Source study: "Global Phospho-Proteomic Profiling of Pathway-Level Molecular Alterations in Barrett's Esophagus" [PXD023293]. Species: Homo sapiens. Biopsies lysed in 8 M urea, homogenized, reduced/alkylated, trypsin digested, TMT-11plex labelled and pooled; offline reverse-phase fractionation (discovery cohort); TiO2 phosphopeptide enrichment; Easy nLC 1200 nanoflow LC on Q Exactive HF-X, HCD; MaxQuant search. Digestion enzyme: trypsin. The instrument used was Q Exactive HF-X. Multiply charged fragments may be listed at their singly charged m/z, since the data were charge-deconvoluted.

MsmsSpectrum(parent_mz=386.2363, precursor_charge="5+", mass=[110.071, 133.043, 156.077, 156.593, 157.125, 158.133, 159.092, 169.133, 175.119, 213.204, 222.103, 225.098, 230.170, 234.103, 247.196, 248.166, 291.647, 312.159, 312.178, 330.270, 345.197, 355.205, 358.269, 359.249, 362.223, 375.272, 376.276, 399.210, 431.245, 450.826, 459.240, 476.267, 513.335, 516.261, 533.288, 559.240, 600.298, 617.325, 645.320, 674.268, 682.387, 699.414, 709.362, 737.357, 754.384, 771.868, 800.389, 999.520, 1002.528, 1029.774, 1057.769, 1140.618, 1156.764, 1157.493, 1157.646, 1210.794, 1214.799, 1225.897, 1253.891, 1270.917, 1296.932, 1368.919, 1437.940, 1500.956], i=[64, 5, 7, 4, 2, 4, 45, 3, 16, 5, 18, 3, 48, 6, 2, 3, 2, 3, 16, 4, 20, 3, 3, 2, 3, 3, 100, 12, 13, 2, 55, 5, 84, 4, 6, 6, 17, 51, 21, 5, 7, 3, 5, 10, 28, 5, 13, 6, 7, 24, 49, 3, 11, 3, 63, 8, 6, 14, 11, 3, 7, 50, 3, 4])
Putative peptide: (tmt)-IK(tmt)K(tmt)PVDC(cam)SHR (confidence 99%)
Chemical formula: C76[13C]12H150N21[15N]3O21S | Calculated mass: 1926.1442 Da | Precursor mass error: +0.5 ppm | Matched intensity: 32% | Bond coverage: 6 of 9 | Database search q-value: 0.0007 | Protein match: Alpha-2-macroglobulin-like protein 1 (A2ML1, A8K2U0) | Taxon: Homo sapiens | Neutral mass: 1926.145 Da | Residues whose order the peaks leave open: I1-K3, P4-V5
Assigned peaks:
110.07: imm H
133.04: imm C(cam)
156.59: y2^2
175.12: y1
230.17: cleaved tag
312.18: y2
399.21: y3
559.24: y4
674.27: y5
1029.77: a3
1057.77: b3
1225.90: a5
1253.89: b5
1368.92: b6